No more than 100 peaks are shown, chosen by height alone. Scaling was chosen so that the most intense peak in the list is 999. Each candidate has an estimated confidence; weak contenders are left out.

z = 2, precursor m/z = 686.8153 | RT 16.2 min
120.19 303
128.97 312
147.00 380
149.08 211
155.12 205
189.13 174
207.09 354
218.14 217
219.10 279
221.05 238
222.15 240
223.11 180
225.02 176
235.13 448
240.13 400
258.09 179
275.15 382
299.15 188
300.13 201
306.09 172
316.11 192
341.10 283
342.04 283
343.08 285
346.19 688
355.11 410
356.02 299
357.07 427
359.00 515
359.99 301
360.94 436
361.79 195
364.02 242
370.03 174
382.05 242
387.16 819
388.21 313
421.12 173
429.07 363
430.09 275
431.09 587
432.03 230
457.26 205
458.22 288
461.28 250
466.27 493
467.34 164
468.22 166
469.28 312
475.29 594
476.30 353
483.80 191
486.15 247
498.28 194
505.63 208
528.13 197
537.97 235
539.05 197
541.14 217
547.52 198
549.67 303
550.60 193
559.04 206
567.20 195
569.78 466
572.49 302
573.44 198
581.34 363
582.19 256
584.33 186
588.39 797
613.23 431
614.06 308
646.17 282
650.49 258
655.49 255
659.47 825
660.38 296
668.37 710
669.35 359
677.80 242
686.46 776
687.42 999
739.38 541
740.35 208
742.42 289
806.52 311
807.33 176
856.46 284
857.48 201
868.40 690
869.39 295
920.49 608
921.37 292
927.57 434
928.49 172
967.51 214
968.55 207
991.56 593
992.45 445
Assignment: FSM[Oxidation]ANM[Oxidation]AIEAGAK (very high, 99%)
Chemical formula: C57H93N15O20S2; Share of listed intensity explained: 25%; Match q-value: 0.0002
Explained peaks: y7 659.47, y6 588.39, y4 346.19, y9 920.49, y5 475.29, y10 991.56, y11^2 569.78, b2 235.13, y10+i 992.45, y3 275.15, a2 207.09, y8 806.52, y7+i 660.38, y9+i 921.37, b3 382.05, parent-H2O^2 677.80, y2 218.14, y5-H2O 457.26, b5 567.20, y8+i 807.33

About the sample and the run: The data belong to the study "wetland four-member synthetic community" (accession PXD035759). A four-species synthetic wetland community (cellulolytic fermenter, sulfate reducer, hydrogenotrophic and acetoclastic methanogens) was grown on cellulose for 7 days, with or without daily sulfate addition, to study cross-feeding and the response to sulfate intrusion. Conditions of this sample: organism: Ruminiclostridium cellulolyticum + Desulfovibrio vulgaris + Methanospirillum hungatei + Methanosaeta concilii; strain: H10 + Hildenborough + JF-1 + GP6; material: cells (quad-culture cell pellet); medium: modified VM medium with 10 g/L cellulose. The enzyme used for digestion was trypsin. Instrument: LTQ Orbitrap Elite, HCD. Fragment tolerance: 0.5 m/z.